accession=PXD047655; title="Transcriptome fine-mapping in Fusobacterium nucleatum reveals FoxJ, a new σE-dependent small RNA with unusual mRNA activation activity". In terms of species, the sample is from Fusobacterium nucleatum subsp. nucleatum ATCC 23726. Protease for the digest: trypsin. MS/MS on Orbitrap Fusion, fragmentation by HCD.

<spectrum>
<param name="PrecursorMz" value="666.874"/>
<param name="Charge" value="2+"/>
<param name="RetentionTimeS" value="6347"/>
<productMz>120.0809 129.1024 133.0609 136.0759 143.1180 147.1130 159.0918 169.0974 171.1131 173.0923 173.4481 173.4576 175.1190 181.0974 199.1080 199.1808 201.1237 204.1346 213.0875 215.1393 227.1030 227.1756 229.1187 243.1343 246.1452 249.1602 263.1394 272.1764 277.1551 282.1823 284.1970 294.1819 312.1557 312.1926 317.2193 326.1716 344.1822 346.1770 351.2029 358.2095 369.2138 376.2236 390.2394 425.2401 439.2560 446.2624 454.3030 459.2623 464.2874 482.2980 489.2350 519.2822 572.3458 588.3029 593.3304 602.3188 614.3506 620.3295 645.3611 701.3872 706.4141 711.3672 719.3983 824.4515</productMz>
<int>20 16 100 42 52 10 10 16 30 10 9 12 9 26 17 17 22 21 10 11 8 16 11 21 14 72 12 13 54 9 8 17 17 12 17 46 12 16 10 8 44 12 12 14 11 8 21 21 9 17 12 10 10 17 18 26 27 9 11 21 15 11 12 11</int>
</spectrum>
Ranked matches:
* YIIETVPTLGIN (firm)
Mods: none
Formula: C62H101N13O19
Share of listed intensity explained: 46%
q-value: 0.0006
Species: Fusobacterium nucleatum
Precursor neutral mass: 1331.733 Da
Interpreted peaks: {"133.0609": "y1", "136.0759": "imm(Y)", "229.1187": "y2-NH3", "246.1452": "y2", "249.1602": "a2", "277.1551": "b2", "284.1970": "internal LGI", "294.1819": "internal PTL-H2O", "312.1926": "internal PTL", "326.1716": "internal IET-H2O", "344.1822": "internal IET", "369.2138": "internal PTLG", "390.2394": "b3", "482.2980": "internal PTLGI", "519.2822": "b4", "602.3188": "b5-H2O", "614.3506": "y6", "620.3295": "b5", "701.3872": "b6-H2O", "719.3983": "b6"}
Probably co-isolated: GLNNDLLFELGK, 2+, precursor 666.86. Ions: y1 147.1130, b2 171.1131, y2 204.1346, y3 317.2193, y4 446.2624, y5 593.3304, y6 706.4141